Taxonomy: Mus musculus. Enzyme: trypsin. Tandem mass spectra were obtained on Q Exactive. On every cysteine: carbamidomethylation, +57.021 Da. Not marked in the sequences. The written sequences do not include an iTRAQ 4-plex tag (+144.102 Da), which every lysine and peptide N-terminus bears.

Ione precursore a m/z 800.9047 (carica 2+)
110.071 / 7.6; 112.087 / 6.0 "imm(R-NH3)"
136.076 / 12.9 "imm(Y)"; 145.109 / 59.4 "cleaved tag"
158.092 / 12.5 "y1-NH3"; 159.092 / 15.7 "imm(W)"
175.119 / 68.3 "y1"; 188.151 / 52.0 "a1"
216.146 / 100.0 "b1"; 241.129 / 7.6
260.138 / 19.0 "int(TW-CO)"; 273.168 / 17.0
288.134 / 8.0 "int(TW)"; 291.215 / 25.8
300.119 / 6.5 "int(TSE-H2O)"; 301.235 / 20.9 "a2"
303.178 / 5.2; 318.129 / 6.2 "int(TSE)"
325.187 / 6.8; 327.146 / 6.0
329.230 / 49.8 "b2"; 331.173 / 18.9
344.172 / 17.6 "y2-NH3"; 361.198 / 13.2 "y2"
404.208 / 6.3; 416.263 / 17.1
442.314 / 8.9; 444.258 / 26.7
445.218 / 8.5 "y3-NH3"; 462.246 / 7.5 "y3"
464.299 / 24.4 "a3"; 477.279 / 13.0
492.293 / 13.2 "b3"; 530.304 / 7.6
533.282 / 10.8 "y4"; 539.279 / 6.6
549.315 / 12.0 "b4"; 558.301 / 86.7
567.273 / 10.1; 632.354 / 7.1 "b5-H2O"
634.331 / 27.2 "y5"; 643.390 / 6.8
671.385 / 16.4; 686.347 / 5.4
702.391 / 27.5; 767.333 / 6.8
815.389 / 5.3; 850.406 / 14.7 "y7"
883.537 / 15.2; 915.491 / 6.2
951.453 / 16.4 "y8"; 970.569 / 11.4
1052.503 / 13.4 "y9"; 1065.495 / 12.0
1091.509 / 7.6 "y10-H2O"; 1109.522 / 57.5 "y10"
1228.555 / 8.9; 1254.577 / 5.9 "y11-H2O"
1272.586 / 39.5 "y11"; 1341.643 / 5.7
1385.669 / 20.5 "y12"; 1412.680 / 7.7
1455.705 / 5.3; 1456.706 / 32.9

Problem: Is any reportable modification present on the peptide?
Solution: None.

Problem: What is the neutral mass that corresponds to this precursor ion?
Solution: 1599.795 Da, found by subtracting 1.00728 from the m/z and multiplying the difference by 2.

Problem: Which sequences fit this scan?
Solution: ALYGTTSETATWR, probability 99%

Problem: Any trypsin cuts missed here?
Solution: Zero.

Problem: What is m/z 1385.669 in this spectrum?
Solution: That's y12 at m/z 1385.669, in other words the last 12 residues (LYGTTSETATWR), charge 1+.

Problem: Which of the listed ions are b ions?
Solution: b1, b2, b3 and b4.